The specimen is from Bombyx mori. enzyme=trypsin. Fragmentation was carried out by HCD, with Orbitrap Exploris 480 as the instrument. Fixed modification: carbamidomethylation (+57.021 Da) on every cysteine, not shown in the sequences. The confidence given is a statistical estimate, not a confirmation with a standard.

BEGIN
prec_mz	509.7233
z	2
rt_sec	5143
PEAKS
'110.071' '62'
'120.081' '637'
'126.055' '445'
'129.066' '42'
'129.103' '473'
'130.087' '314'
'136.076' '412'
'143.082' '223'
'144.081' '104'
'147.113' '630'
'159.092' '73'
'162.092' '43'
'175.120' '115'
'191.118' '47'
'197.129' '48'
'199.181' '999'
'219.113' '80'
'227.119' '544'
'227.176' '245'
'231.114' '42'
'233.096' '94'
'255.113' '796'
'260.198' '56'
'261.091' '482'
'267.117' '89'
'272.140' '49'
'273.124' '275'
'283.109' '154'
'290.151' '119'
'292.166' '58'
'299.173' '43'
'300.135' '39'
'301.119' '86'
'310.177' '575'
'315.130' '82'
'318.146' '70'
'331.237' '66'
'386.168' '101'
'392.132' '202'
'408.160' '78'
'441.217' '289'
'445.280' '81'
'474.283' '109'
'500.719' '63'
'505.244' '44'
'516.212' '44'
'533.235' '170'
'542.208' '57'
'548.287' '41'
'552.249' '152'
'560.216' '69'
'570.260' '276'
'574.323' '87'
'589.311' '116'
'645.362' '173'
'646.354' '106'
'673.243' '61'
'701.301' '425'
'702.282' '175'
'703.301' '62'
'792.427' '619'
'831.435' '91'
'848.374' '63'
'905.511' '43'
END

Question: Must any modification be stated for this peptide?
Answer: Yes: acetylation on the N-terminus.

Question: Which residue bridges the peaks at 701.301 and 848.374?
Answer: Gap 147.073: phenylalanine (F), residue mass 147.068.

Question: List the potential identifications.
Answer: [Acetyl]-QFMEMYK
Confidence: 85%

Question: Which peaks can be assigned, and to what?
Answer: 120.081 -> imm(F), 129.103 -> y1-H2O, 130.087 -> y1-NH3, 136.076 -> imm(Y), 143.082 -> a1, 147.113 -> y1, 290.151 -> a2, 292.166 -> y2-H2O, 300.135 -> b2-H2O, 301.119 -> b2-NH3, 310.177 -> y2, 318.146 -> b2, 392.132 -> int(MEM), 408.160 -> int(FME), 441.217 -> y3, 500.719 -> parent-H2O²⁺, 552.249 -> y4-H2O, 560.216 -> b4-H2O, 570.260 -> y4, 701.301 -> y5, 848.374 -> y6

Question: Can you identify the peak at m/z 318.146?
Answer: m/z 318.146 is b2: the first 2 residues (QF), charge 1+.